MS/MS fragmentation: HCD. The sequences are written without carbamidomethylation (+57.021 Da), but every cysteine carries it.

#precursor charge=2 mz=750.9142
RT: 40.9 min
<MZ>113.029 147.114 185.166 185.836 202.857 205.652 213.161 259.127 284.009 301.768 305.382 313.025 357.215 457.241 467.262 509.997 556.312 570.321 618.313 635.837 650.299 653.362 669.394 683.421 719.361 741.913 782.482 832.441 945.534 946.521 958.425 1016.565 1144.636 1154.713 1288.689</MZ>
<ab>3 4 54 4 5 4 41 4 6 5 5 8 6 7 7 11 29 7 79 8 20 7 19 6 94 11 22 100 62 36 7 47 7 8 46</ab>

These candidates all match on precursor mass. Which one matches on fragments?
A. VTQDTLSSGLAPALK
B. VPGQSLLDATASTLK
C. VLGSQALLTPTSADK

VLGSQALLTPTSADK, choice C.

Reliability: high
Fragment ions:
147.114 y1
618.313 y6
719.361 y7
832.441 y8
945.534 y9
1016.565 y10
1144.636 y11
1288.689 y13
213.161 b2
357.215 b4
556.312 b6
669.394 b7
782.482 b8
635.837 y13-H2O^2+
467.262 b5-H2O
185.166 a2
741.913 precursor-H2O^2+